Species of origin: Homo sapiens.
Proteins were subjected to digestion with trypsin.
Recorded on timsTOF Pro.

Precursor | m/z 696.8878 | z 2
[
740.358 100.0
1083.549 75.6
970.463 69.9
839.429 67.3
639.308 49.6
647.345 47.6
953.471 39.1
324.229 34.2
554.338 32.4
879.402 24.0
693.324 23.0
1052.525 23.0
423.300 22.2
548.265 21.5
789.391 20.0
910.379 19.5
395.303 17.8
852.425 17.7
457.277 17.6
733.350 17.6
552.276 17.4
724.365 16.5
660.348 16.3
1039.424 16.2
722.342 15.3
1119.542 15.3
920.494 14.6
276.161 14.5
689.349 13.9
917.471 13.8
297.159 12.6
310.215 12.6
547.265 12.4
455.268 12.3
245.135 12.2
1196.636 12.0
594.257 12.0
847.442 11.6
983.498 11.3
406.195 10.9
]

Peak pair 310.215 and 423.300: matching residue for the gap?
The difference is 113.085, which corresponds to leucine or isoleucine (L/I), residue mass 113.084.

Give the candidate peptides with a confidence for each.
#1 VPILMVTSGGYQK (0.99)

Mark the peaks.
ion	m/z
y5	552.276
y6 +S	639.308
y7 +T	740.358
y8 +V	839.429
y9 +M	970.463
y10 +L	1083.549
y11 +I	1196.636
y12^2 +P	647.345
b3 +VPI	310.215
b4 +L	423.300
b5 +M	554.338
y7-18	722.342
a4	395.303
PIL internal	324.229
PILM internal	455.268